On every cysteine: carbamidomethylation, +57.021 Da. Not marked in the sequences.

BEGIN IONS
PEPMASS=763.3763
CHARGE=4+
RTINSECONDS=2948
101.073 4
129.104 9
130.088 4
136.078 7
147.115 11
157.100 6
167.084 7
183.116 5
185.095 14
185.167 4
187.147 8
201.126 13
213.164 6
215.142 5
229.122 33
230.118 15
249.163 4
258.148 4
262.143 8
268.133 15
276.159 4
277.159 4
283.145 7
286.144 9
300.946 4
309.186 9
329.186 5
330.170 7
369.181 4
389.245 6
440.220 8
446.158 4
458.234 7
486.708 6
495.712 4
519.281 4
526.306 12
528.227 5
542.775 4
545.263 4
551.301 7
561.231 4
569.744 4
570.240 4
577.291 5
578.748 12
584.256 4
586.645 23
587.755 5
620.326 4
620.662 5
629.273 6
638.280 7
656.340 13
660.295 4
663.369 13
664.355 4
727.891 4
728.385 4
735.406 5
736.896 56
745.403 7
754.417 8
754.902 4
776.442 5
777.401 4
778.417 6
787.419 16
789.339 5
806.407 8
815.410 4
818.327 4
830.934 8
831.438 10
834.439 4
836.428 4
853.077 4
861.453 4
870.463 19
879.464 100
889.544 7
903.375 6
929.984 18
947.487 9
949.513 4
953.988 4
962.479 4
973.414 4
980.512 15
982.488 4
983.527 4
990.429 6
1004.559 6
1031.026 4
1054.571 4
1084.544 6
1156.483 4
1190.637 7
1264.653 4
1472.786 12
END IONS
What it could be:
1) IDTQSDENSTTTPSTPGQWDLLHHLEK 99%
Mods: none
Molecular formula: C130H200N36O49
Calculated mass: 3049.4265 Da
Precursor error: +16.2 ppm
Cleavages seen: 23 of 26
Protein match: Peptidase T (pepT, A0A1D2LGF3)
Position in protein: 15-41
Taxon: Brochothrix thermosphacta
Order not fixed by the main ion series: I1-D2, P16-Q18
Labelled peaks: 879.464 is y(15)++, 736.896 is y(12)++, 229.122 is b(2), 586.645 is y(15)+++, 870.463 is y(15)-H2O++, 929.984 is y(16)++, 787.419 is y(13)++, 980.512 is y(17)++, 230.118 is TQ internal, 268.133 is TPS-H2O internal, 185.095 is PS internal, 201.126 is a(2), 663.369 is y(5), 526.306 is y(4), 1472.786 is y(12), 147.115 is y(1), 831.438 is y(14)++ iso1, 129.104 is y(1)-H2O, 286.144 is TPS internal, 830.934 is y(14)++, 440.220 is b(4)-H2O, 167.084 is PS-H2O internal, 283.145 is PGQ internal, 330.170 is b(3), 1190.637 is y(9), 889.544 is y(7), 458.234 is b(4), 778.417 is y(13)-H2O++, 389.245 is y(3), 1004.559 is y(8), 157.100 is PS-CO internal, 903.375 is b(8), 990.429 is b(9), 620.662 is y(16)+++ iso1, 789.339 is b(7), 776.442 is y(6), 130.088 is y(1)-NH3, 276.159 is y(2), 101.073 is Imm-Q, 728.385 is y(12)-NH3++, 545.263 is b(5), 446.158 is SDEN internal, 620.326 is y(16)+++, 660.295 is b(6), 727.891 is y(12)-H2O++, 258.148 is y(2)-H2O, 584.256 is PGQWD internal, 1031.026 is y(18)++

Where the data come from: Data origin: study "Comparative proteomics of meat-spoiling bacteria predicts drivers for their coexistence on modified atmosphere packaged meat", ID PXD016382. Digestion was done with trypsin. Data were collected with HCD fragmentation on Q Exactive HF-X.